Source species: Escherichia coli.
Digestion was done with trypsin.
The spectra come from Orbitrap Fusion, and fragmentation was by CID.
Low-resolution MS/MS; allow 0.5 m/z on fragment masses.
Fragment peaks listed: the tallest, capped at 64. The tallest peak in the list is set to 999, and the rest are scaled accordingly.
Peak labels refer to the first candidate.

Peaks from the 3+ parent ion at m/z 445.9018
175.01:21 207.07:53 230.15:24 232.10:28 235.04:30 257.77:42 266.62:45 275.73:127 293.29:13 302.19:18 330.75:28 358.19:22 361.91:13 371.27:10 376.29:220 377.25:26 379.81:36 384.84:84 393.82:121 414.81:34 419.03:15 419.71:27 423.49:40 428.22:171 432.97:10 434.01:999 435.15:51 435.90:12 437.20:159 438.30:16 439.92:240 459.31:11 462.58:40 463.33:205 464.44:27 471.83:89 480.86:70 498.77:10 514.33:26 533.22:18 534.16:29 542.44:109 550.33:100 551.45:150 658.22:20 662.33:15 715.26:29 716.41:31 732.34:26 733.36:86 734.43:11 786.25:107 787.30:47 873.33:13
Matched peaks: 207.07 -> a2; 230.15 -> b4(2+); 235.04 -> b2; 275.73 -> y3(2+); 376.29 -> y1; 377.25 -> y1 M+1; 384.84 -> b8-H2O(2+); 393.82 -> b8(2+); 428.22 -> b9-H2O(2+); 437.20 -> b9(2+); 463.33 -> y2; 464.44 -> y2 M+1; 471.83 -> b10-H2O(2+); 480.86 -> b10(2+); 542.44 -> y9-H2O(2+); 550.33 -> y3; 551.45 -> y9(2+); 658.22 -> b6; 715.26 -> b7; 786.25 -> b8; 787.30 -> b8 M+1
Candidate sequences: {"SFSHQAGASSK(tmt)": "very strong, 99%"}
PTMs: a TMT 6/10/11-plex tag on K11; Molecular formula: C54[13C]4H91N16[15N]O19; Monoisotopic mass: 1334.6782 Da; Error: +4.0 ppm; Bond coverage: 7 of 10; Source protein: Small ribosomal subunit protein uS7 (rpsG, P02359); Residues: 161-171; Protein's organism: Escherichia coli; Precursor neutral mass: 1334.684 Da